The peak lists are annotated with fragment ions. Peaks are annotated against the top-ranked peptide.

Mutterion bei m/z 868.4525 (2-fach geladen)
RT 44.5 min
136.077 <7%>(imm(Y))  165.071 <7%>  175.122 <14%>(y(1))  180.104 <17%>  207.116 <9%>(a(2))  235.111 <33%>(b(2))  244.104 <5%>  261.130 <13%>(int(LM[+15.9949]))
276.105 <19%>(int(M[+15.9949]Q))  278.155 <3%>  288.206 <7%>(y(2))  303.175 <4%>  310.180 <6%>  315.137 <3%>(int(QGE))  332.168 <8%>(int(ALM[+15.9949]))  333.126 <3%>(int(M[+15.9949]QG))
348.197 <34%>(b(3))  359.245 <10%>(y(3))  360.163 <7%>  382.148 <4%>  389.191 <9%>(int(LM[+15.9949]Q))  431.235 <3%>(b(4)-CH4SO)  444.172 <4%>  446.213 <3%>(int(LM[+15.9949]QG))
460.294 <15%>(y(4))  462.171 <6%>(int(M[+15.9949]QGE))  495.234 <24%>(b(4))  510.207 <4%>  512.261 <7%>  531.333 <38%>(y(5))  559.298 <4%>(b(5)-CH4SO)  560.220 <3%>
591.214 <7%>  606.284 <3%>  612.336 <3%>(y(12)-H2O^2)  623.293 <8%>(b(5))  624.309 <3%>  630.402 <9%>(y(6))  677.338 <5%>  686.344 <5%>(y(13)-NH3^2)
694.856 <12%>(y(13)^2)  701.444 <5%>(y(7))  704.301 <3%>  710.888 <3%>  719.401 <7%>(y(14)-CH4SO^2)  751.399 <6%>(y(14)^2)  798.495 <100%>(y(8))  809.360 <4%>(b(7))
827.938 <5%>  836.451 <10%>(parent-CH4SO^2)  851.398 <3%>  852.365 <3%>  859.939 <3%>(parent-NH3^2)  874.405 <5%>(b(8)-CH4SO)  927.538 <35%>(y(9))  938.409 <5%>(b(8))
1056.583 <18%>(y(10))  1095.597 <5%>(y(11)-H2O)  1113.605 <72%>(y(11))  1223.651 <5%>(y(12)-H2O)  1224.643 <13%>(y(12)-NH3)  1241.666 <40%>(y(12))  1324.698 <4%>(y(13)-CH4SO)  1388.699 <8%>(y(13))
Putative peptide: YALM[+15.9949]QGEEPAVATAIR
Certainty: 99%
Formula: C75H122N20O25S
Calculated mass: 1734.8611 Da
Precursor error: +16.9 ppm
Intensity explained: 86%
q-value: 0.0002
Protein match: Glycine--tRNA ligase beta subunit (glyS, A0AAW8RCC2)
Residues: 415-430
Observed mass: 1734.890 Da

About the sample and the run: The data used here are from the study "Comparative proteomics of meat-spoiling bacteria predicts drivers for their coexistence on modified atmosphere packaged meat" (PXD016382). Sample details: material: bacterial cells; medium: meat simulation medium; time: exponential growth phase. Digest: trypsin. Mass spectrometer: Q Exactive HF-X. Fragmentation method: HCD.